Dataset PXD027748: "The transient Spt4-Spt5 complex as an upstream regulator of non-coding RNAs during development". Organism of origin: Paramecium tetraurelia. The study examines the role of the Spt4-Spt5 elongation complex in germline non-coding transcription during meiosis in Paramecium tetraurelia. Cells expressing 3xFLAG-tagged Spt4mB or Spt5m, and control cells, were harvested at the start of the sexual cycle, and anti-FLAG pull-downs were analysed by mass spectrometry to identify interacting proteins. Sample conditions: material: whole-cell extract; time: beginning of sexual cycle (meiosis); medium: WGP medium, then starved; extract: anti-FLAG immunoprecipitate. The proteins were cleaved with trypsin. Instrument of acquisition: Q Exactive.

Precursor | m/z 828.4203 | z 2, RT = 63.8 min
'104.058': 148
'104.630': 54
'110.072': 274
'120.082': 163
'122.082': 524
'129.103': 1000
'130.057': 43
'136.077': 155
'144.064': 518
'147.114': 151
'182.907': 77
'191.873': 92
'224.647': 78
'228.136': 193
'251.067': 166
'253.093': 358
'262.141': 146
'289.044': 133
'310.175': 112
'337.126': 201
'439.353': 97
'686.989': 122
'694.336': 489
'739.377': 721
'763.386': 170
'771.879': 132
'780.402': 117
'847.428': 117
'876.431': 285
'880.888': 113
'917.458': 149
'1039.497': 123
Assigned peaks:
mz,ion
147.11,y1
739.38,y6
876.43,y7
1039.50,y8
771.88,y12(2+)
228.14,b2
780.40,b6
917.46,b7
129.10,y1-H2O
763.39,b6-NH3
110.07,immonium H
120.08,immonium F
136.08,immonium Y
Leading candidate: INFNKYHPGYFQK
Assignment confidence: 99%
PTMs: none; Elemental formula: C80H110N20O19; Monoisotopic mass: 1654.8256 Da; Precursor error: +0.3 ppm; Backbone bonds with an ion: 6 of 12; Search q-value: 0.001; Measured neutral mass: 1654.826 Da